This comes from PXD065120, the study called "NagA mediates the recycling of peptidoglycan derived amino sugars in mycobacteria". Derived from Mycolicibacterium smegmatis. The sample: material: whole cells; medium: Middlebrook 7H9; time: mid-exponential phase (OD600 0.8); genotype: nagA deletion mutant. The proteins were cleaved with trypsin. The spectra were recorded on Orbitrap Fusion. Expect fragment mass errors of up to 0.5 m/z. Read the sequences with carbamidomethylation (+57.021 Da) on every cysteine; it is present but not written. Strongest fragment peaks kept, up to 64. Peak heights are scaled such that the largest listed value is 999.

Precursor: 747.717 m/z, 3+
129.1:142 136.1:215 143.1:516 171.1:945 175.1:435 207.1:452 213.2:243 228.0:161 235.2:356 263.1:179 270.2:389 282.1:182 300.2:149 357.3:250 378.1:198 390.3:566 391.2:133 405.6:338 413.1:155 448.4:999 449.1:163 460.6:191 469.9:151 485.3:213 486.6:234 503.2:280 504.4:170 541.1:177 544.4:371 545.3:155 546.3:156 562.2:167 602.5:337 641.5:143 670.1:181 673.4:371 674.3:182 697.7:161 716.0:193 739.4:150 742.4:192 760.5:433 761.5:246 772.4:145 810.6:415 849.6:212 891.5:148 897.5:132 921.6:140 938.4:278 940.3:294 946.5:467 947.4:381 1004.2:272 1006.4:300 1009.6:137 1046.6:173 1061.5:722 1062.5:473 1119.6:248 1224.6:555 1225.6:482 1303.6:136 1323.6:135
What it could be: {"SFQSLGRDDLLAQHELQQR": 0.99}
Elemental formula: C95H153N31O32; Calculated mass: 2240.1298 Da; Explained intensity: 30%; Cleavages seen: 11 of 18; Measured neutral mass: 2240.129 Da; Residues whose order the peaks leave open: S1-F2, S4-D8, L16-Q18
Interpreted peaks: 175.1 y1, 544.4 y4, 673.4 y5, 810.6 y6, 938.4 y7, 469.9 y7++, 1009.6 y8, 562.2 y9++, 940.3 y16++, 1004.2 y17++, 670.1 y17+++, 235.2 b2, 891.5 b8, 1006.4 b9, 1119.6 b10, 1303.6 b12, 849.6 b15++, 921.6 y7-NH3, 546.3 b5-NH3, 207.1 a2, 674.3 y5 iso1